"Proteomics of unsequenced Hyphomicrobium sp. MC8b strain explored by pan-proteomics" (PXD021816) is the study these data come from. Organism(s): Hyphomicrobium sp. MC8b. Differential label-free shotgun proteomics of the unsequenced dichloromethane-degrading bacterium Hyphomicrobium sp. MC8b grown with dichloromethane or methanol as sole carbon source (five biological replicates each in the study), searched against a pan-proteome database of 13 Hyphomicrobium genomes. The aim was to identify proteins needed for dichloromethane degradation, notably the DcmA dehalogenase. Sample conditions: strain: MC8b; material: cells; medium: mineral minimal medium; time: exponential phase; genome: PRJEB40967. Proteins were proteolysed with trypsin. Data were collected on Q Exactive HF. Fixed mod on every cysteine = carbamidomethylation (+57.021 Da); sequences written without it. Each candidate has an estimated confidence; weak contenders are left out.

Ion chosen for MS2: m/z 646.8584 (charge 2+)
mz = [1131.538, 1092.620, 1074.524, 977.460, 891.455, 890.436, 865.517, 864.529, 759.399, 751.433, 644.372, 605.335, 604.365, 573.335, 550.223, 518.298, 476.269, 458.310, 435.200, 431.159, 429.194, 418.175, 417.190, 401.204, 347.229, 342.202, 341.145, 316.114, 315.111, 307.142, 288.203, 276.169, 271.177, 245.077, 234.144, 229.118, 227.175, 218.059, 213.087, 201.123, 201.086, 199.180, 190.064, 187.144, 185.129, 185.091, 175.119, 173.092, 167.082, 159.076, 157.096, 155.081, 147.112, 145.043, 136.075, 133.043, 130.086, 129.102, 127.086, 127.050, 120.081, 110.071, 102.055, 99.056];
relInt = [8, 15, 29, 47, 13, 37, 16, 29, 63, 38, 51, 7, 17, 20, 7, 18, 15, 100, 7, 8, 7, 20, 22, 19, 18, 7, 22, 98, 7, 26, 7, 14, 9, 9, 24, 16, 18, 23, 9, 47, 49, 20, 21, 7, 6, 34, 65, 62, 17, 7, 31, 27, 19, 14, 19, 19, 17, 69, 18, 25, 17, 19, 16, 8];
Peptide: AEDIIFKELSK - 0.99
Modified residues: none
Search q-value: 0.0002
Measured neutral mass: 1291.702 Da
Order taken from the database: A1-E2
Explained peaks:
* 102.055 = immonium E
* 120.081 = immonium F
* 129.102 = y1-H2O
* 130.086 = y1-NH3
* 147.112 = y1
* 173.092 = a2
* 201.086 = b2
* 234.144 = y2
* 316.114 = b3
* 342.202 = int(DII)
* 347.229 = y3
* 401.204 = a4
* 429.194 = b4
* 476.269 = y4
* 518.298 = int(IFKE)
* 604.365 = y5
* 751.433 = y6
* 1092.620 = y9